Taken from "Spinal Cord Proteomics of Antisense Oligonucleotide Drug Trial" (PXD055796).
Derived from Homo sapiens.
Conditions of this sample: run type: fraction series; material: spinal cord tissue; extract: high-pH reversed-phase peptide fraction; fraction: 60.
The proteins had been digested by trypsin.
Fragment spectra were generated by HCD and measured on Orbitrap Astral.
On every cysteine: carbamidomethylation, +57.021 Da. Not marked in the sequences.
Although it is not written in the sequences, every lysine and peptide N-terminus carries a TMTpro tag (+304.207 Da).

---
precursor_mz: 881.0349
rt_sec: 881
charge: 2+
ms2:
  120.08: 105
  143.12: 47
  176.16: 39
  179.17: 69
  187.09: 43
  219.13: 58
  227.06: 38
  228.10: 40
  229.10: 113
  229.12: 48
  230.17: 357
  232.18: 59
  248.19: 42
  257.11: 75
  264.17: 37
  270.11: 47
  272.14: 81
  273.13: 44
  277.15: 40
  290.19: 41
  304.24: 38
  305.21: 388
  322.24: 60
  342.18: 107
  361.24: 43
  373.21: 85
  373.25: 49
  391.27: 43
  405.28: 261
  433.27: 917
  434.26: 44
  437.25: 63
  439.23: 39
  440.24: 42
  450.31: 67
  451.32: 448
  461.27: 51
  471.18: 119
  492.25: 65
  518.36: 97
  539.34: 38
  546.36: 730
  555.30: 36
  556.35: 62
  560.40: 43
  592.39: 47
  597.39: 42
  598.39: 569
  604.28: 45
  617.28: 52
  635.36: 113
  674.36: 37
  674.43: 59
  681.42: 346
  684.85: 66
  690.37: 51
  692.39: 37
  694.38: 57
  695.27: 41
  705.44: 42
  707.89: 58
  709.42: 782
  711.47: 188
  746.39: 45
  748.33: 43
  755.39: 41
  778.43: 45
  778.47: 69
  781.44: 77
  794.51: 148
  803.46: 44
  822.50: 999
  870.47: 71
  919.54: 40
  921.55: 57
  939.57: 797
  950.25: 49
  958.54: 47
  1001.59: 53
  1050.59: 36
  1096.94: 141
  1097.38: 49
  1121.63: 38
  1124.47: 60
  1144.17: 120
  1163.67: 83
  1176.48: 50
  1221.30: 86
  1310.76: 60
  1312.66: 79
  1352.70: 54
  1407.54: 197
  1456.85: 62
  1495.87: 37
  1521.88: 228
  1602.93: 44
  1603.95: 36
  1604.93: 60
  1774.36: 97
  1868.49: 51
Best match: QLYLPMLFK (99%)
PTMs: only the fixed ones
Precursor mass error: -0.2 ppm
Share of listed intensity explained: 59%
Bonds covered: 7 of 8
Protein match: Exportin-1 (XPO1, O14980)
Measured neutral mass: 1760.055 Da
Annotated peaks: 451.32 -> y1, 598.39 -> y2, 711.47 -> y3, 939.57 -> y5, 433.27 -> b1, 546.36 -> b2, 709.42 -> b3, 822.50 -> b4, 1050.59 -> b6, 1163.67 -> b7, 1310.76 -> b8, 692.39 -> b3-NH3, 405.28 -> a1, 518.36 -> a2, 681.42 -> a3, 794.51 -> a4, 229.10 -> internal PM, 277.15 -> internal LY, 342.18 -> internal LPM, 120.08 -> immonium F, 305.21 -> tag ion